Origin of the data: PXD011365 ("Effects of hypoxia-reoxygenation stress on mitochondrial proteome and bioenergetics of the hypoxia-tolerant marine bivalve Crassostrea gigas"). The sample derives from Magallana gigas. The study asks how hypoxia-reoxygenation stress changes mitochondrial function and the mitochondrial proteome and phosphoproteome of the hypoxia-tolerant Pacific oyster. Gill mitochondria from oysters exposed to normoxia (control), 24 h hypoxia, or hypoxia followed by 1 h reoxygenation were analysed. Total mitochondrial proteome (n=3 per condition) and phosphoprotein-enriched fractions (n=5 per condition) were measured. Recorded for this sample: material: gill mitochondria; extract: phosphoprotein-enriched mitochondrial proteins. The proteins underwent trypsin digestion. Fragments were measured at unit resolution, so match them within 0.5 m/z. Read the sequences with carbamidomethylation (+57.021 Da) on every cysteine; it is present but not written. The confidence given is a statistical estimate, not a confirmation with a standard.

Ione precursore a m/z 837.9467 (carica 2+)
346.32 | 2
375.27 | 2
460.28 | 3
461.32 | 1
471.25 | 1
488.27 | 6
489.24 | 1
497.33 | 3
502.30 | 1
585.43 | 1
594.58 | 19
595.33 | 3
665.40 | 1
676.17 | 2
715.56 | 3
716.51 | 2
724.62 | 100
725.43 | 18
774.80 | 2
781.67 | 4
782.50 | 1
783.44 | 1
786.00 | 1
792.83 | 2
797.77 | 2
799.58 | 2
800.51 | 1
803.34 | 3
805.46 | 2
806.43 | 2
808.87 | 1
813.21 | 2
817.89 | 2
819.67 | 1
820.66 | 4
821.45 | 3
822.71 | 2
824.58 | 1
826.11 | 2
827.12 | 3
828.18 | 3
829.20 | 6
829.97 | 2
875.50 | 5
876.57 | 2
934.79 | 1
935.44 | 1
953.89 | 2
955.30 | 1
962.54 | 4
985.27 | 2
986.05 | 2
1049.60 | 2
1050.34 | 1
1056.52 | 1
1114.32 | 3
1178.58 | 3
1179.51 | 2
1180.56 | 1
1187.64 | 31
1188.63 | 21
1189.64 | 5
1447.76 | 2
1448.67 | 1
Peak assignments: y8 = 875.50 | y9 +S = 962.54 | y11 +PQ = 1187.64 | y11^2 = 594.58 | y13 +PY = 1447.76 | y13^2 = 724.62 | y14^2 +N = 781.67 | b4 = 488.27 | y13-H2O^2 = 715.56 | a4 = 460.28 | b4 isotope = 489.24 | y8 isotope = 876.57 | y11 isotope = 1188.63 | y13 isotope = 1448.67
Call: LNPYPQSPLYGAVQK (prob. 99%)
Mods: none
Elemental formula: C78H119N19O22
Theoretical neutral mass: 1673.8777 Da
Mass error: +0.7 ppm
Intensity explained: 63%
Backbone bonds with an ion: 5 of 14
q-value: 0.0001
Taxon: Magallana gigas
Precursor neutral mass: 1673.879 Da